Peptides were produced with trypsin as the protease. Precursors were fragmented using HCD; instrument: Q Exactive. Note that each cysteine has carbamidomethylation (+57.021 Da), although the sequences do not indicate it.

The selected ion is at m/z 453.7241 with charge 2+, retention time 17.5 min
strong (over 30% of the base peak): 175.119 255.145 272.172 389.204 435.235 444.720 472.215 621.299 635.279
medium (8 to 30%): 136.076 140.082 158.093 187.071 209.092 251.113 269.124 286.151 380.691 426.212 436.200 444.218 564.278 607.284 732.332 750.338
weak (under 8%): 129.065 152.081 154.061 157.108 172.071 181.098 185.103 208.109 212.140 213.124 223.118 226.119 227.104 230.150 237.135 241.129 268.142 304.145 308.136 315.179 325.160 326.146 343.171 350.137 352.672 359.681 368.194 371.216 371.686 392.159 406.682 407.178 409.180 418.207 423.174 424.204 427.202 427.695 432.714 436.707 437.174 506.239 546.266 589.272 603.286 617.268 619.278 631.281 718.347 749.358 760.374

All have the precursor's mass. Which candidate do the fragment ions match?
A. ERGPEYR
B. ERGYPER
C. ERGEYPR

The answer is C.

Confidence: 99%
Fragment matches:
ion	m/z
imm(Y)	136.076
y1-18	157.108
y1-17	158.093
y1	175.119
int GE	187.071
y2-17	255.145
b2-18	268.142
b2-17	269.124
y2	272.172
b2	286.151
a3	315.179
b3-18	325.160
b3-17	326.146
b3	343.171
int GEY	350.137
y6-17^2	380.691
y6^2	389.204
y3-17	418.207
y3	435.235
a4	444.218
p-18^2	444.720
b4	472.215
int RGEY	506.239
y4-18	546.266
y4	564.278
y5-18	603.286
a5	607.284
b5-18	617.268
y5	621.299
b5	635.279
b6	732.332
y6-17	760.374